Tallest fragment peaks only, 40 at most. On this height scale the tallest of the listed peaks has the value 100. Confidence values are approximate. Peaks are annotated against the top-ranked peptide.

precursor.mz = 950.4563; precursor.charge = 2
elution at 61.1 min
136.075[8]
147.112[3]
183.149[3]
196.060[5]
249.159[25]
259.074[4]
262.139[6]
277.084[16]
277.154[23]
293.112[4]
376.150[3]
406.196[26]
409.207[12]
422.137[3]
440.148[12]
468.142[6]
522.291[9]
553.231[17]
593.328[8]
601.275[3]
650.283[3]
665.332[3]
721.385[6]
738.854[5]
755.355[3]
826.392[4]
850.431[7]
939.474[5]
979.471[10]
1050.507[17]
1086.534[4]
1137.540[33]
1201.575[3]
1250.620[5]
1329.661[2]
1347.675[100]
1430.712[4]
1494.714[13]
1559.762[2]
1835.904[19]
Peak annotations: 147.112 (y1 +K); 262.139 (y2 +D); 409.207 (y3 +F); 522.291 (y4 +L); 593.328 (y5 +A); 721.385 (y6 +Q); 850.431 (y7 +E); 979.471 (y8 +E); 1050.507 (y9 +A); 1137.540 (y10 +S); 1250.620 (y11 +L); 1347.675 (y12 +P); 1494.714 (y13 +M[Oxidation]); 277.154 (b2 +IY); 406.196 (b3 +E); 553.231 (b4 +M[Oxidation]); 650.283 (b5 +P); 1329.661 (y12-H2O); 665.332 (y12-H2O 2+); 1430.712 (y13-CH4SO); 738.854 (y13-H2O 2+); 1559.762 (y14-CH4SO); 249.159 (a2); 259.074 (internal EM[Oxidation]-H2O); 277.084 (internal EM[Oxidation]); 293.112 (internal YE); 422.137 (internal YEM[Oxidation]-H2O); 440.148 (internal YEM[Oxidation]); 136.075 (imm(Y))
Candidate peptides:
* IYEM[Oxidation]PLSAEEQALFDK	0.99
Modified residues: oxidation on M4
Intensity explained: 87%
Bonds covered: 14 of 15
Organism: Staphylococcus aureus
Order not fixed by the main ion series: I1-Y2

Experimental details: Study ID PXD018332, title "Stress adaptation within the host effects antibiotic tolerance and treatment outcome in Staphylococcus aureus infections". This sample is of Staphylococcus aureus origin. Experimental condition: extract: insoluble protein fraction, trypsin digest. The digest was prepared with trypsin. Instrument of acquisition: Q Exactive.